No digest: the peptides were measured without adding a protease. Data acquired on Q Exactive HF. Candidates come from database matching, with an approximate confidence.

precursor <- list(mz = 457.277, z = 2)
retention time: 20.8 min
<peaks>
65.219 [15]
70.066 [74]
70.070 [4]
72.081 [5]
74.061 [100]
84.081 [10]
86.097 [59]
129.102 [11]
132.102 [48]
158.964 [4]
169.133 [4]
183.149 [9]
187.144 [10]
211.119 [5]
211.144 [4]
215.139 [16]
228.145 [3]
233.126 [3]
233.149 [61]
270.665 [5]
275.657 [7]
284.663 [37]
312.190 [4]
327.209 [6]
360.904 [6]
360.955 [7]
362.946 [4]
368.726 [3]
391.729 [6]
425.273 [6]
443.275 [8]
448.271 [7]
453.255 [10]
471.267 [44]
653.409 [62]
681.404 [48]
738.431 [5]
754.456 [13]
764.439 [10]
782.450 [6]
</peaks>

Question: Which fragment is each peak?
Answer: 132.102: y1; 233.149: y2; 228.145: b2; 327.209: b3; 471.267: b5; 284.663: b6++; 681.404: b7; 782.450: b8; 391.729: b8++; 215.139: y2-H2O; 425.273: y4-H2O; 211.119: b2-NH3; 453.255: b5-H2O; 275.657: b6-H2O++; 764.439: b8-H2O; 443.275: a5; 653.409: a7; 754.456: a8; 448.271: p-H2O++; 183.149: PL-CO internal; 211.144: PL internal; 312.190: PLT internal; 70.066: imm. P; 72.081: imm. V; 74.061: imm. T; 86.097: imm. L/I

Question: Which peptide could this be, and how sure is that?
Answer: ARVGSPLTL - 0.99

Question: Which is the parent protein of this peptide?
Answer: Plakophilin-4 (PKP4, Q99569), residues 310 to 318.

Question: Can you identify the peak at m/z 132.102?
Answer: The m/z 132.102 peak is y1, meaning the last residue (L), charge 1+.